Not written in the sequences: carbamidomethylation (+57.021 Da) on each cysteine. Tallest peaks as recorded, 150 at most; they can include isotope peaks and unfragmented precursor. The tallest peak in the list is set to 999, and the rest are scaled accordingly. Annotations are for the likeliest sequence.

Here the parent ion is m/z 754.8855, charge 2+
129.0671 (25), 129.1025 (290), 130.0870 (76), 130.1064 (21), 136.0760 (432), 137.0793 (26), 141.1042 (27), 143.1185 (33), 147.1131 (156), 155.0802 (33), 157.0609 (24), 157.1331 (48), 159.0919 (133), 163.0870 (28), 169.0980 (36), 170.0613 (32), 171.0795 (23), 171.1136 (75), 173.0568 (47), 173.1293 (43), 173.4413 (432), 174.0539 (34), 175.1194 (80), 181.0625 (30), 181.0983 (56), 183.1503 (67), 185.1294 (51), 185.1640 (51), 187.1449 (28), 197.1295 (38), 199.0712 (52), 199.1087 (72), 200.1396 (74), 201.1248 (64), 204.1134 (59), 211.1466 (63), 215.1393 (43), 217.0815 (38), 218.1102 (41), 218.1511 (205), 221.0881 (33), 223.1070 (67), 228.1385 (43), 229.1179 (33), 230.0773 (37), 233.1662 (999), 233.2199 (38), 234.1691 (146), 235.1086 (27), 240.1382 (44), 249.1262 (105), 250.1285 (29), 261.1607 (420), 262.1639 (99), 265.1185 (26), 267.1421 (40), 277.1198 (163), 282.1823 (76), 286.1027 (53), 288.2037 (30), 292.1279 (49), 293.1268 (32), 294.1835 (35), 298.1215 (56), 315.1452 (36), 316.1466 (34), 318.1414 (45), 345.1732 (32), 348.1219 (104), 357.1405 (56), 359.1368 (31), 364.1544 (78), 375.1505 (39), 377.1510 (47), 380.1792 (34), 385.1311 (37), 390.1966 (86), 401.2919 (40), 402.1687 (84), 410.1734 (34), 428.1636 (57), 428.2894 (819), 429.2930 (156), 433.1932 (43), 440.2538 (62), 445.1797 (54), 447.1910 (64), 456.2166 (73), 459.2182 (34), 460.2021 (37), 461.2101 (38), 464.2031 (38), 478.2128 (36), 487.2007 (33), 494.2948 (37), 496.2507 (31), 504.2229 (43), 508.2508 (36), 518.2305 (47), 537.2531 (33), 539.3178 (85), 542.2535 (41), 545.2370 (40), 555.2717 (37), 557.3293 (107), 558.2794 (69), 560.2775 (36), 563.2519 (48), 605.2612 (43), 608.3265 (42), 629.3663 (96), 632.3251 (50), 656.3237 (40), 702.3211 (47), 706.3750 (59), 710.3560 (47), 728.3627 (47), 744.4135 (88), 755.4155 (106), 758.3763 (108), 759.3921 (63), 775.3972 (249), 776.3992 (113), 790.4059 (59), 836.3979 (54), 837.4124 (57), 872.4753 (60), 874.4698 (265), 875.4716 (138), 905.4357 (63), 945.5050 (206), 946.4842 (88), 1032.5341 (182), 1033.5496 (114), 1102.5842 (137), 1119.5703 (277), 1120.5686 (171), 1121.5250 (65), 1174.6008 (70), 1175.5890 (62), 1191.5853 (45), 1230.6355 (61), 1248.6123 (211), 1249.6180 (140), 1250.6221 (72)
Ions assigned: y1 at 147.1131 | y2 at 218.1511 | y4 at 428.2894 | y5 at 557.3293 | y6 at 775.3972 | y7 at 874.4698 | y8 at 945.5050 | y9 at 1032.5341 | y10 at 1119.5703 | y11 at 1248.6123 | b2 at 261.1607 | y1-18 at 129.1025 | y1-17 at 130.0870 | y2-18 at 200.1396 | y2-17 at 201.1248 | y5-18 at 539.3178 | y6-17 at 758.3763 | b4-18 at 459.2182 | a2 at 233.1662 | internal AV-28 at 143.1185 | internal LA-28 at 157.1331 | internal AV at 171.1136 | internal PL-28 at 183.1503 | internal LA at 185.1294 | internal ES-18 at 199.0712 | internal PL at 211.1466 | internal ES at 217.0815 | internal FE-28 at 249.1262 | internal FE at 277.1198 | internal PLA at 282.1823 | internal W[Dioxidation]E at 348.1219 | internal ESSA at 375.1505 | internal VW[Dioxidation]E at 447.1910 | imm W at 159.0919 | y1-18 isotope at 130.1064 | a2 isotope at 234.1691 | internal FE-28 isotope at 250.1285 | b2 isotope at 262.1639 | y4 isotope at 429.2930 | y6 isotope at 776.3992 | y7 isotope at 875.4716 | y10 isotope at 1120.5686 | y11 isotope at 1249.6180 | y11 2nd isotope at 1250.6221
Proposed peptides:
* LFESSAVW[Dioxidation]EPLAK: 0.90
PTMs: dioxidation on W8
Monoisotopic mass: 1507.7559 Da
Precursor error: +0.4 ppm
Bond coverage: 10 of 12
Protein: Efflux transporter, RND family, MFP subunit (HMPREF0397_1743, D5REV8)
Protein positions: 59-71
Measured neutral mass: 1507.756 Da

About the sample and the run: The sample originates from Fusobacterium nucleatum subsp. nucleatum ATCC 23726. Protease for the digest: trypsin. Instrument: Orbitrap Fusion, HCD.